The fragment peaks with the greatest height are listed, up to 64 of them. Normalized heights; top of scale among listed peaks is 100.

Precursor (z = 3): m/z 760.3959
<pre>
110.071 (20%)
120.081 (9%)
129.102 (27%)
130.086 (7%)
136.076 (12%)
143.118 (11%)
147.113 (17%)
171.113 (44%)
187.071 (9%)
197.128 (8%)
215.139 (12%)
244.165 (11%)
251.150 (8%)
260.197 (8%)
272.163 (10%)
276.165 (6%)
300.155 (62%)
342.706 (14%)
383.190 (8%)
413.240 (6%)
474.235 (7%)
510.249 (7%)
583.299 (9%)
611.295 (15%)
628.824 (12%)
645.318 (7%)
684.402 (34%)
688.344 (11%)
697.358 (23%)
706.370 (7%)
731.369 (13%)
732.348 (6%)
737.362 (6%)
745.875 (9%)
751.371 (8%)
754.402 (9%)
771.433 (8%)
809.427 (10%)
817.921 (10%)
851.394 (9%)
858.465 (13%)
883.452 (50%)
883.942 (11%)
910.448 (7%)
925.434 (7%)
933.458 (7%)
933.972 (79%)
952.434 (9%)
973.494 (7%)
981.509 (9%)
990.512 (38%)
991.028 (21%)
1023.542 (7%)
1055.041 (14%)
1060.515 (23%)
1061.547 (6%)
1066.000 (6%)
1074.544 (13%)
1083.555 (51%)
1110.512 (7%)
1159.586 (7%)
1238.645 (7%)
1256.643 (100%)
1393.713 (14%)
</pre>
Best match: LGELTMQLHPVSDSSPAGAQIK
Confidence: secure, 99%
PTMs: none
Calculated monoisotopic mass: 2278.1627 Da
Mass error: +1.4 ppm
Explained intensity: 81%
Backbone bonds with an ion: 16 of 21
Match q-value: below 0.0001
Order taken from the database: Q7-L8, P16-Q20
Peak annotations: immonium H 110.07, y1-H2O+ 129.10, y1-NH3+ 130.09, a2+ 143.12, y1+ 147.11, b2+ 171.11, int(GE) 187.07, int(PV) 197.13, int(LT) 215.14, int(LH) 251.15, y2+ 260.20, a3+ 272.16, b3+ 300.16, y7++ 342.71, b4+ 413.24, int(LTMQ) 474.24, int(MQLH) 510.25, y13++ 628.82, b6+ 645.32, y7+ 684.40, y14-H2O++ 688.34, y14++ 697.36, b14-H2O++ 745.88, precursor-H2O+++ 754.40, y8+ 771.43, y16-NH3++ 809.43, y16++ 817.92, y9+ 858.47, y17++ 883.45, y18++ 933.97, y10+ 973.49, y19-H2O++ 981.51, y19++ 990.51, b9+ 1023.54, y20++ 1055.04, y11+ 1060.52, y21-H2O++ 1074.54, y21++ 1083.56, y12+ 1159.59, y13-H2O+ 1238.65, y13+ 1256.64, y14+ 1393.71

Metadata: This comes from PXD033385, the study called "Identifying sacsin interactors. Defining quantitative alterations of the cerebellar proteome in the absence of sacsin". Species listed for the study: Homo sapiens and Mus musculus. Sample conditions: strain: C57BL/6; material: cerebellum; genotype: wild type; extract: whole tissue lysate (8 M urea); method: Orbitrap Exploris 480. Digestion of the proteins employed trypsin. Fragmentation technique: HCD.